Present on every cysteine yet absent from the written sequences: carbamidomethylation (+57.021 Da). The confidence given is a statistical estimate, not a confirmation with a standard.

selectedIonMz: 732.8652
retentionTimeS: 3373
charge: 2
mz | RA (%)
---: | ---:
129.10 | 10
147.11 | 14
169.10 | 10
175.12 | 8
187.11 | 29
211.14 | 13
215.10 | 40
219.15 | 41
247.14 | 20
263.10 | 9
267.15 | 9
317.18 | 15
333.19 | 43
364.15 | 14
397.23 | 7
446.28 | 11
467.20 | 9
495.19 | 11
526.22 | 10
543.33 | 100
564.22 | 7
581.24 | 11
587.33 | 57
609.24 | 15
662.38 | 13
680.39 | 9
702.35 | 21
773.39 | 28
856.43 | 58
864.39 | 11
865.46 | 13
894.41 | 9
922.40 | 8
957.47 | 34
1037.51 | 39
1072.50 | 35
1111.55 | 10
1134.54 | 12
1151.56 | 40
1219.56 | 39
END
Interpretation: VDVNGDNAHPLWK (prob. 0.99)
Modified residues: none; Precursor error: +0.1 ppm; Intensity explained: 45%; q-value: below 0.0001; Order taken from the database: V1-D2, G5-D6, N7-A8
Peak assignments:
543.33 → y4
333.19 → y2
1151.56 → y10
215.10 → b2
1037.51 → y9
187.11 → a2
147.11 → y1
211.14 → internal-PL
865.46 → y7
1134.54 → y10-NH3
446.28 → y3
129.10 → y1-H2O
680.39 → y5
894.41 → a9
922.40 → b9
397.23 → internal-PLW

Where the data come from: Sample conditions: organism: Cuerna striata; material: spermatostyles (pooled from several males); extract: SDS-PAGE gel slice, in-gel tryptic digest; fraction: gel slice 4. Digestion: trypsin. For these measurements the instrument was Orbitrap Fusion Lumos.